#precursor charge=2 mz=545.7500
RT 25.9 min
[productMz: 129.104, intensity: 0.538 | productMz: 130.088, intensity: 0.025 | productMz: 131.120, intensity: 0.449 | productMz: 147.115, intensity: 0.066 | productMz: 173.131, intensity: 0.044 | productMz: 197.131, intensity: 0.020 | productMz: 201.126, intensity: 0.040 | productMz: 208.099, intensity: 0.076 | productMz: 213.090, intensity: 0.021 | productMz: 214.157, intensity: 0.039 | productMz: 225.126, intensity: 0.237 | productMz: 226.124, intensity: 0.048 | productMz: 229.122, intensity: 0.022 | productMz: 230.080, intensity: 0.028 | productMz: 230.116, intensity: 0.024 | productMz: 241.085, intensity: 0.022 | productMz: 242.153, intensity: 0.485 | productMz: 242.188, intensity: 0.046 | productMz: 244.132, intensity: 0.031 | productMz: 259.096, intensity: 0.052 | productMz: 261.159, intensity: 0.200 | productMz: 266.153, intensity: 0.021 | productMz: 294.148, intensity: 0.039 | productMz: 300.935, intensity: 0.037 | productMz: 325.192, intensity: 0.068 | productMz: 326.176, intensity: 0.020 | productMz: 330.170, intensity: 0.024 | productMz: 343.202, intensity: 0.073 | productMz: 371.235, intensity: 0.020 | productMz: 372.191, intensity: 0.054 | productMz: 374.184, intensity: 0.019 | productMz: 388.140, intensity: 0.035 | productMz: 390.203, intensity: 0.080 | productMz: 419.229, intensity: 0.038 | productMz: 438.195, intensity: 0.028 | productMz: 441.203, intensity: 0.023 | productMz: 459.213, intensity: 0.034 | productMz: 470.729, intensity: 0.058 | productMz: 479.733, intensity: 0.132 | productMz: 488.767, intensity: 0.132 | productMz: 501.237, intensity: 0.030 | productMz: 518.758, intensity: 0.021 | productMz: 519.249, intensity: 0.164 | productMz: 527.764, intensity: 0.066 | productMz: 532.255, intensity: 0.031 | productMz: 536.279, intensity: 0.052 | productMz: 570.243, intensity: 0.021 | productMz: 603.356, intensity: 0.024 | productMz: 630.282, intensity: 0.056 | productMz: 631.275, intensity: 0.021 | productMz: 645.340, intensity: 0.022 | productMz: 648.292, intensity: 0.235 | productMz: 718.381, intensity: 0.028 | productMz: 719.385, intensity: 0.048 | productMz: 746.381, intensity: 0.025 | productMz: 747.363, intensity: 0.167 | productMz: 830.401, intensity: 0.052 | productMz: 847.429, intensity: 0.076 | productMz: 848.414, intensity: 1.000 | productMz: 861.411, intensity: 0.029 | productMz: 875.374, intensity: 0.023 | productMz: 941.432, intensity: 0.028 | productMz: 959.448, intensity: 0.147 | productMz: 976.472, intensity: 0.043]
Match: NDDTLNDAGR - 0.90
Modifications: none
Theoretical neutral mass: 1089.4687 Da
Mass error: +15.4 ppm
Share of listed intensity explained: 2%
Cleavages seen: 4 of 9
Order not fixed by the main ion series: N1-D2, N6-R10
Peak assignments:
m/z 532.255: y5
m/z 861.411: y8
m/z 230.080: b2
m/z 746.381: y7
m/z 645.340: y6
Likely co-fragmented peptide: LKEDAISNAK (2+), giving y1 147.115, b2 242.188, b3 371.235, y4 419.229, y6 603.356, y7 718.381, y8 847.429

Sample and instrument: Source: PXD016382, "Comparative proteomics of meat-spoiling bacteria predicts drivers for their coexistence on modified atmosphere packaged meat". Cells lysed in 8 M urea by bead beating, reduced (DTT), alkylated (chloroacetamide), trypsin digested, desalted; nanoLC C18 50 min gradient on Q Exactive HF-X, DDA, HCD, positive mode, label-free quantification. Conditions of this sample: material: bacterial cells; medium: meat simulation medium; time: exponential growth phase. Enzymatic digestion was performed using trypsin. Mass spectrometer Q Exactive HF-X, fragmentation HCD.